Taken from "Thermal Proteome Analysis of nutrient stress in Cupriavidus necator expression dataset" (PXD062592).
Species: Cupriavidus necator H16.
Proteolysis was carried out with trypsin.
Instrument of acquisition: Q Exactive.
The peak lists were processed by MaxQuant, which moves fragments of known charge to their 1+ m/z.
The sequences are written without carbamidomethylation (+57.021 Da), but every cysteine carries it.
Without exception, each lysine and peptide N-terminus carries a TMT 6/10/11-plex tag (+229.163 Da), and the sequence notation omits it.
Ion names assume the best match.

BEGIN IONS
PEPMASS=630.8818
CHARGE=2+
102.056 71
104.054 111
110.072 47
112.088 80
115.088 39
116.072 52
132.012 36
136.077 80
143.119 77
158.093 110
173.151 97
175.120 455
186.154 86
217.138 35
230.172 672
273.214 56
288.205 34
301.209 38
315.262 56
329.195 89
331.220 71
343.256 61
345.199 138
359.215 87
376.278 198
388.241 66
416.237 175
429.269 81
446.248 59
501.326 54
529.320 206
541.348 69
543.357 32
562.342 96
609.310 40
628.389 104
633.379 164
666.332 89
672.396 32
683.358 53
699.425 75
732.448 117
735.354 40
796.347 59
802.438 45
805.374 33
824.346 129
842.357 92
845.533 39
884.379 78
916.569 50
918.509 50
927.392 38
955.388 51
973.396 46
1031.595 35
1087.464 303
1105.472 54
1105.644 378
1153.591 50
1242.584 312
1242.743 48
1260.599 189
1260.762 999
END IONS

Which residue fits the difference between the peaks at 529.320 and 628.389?
Here the gap is 99.069, a match for valine (V) with its residue mass of 99.068.

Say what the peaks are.
immonium E (102.056), intact tag (230.172), b1+ (345.199), y1+ (376.278), a2+ (388.241), b2+ (416.237), a3+ (501.326), b3+ (529.320), y3+ (562.342), b4+ (628.389), y4+ (633.379), b5+ (699.425), y5+ (732.448), y6+ (845.533), y7+ (916.569), p+ (1260.762)

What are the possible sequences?
DAIVAGEK - confident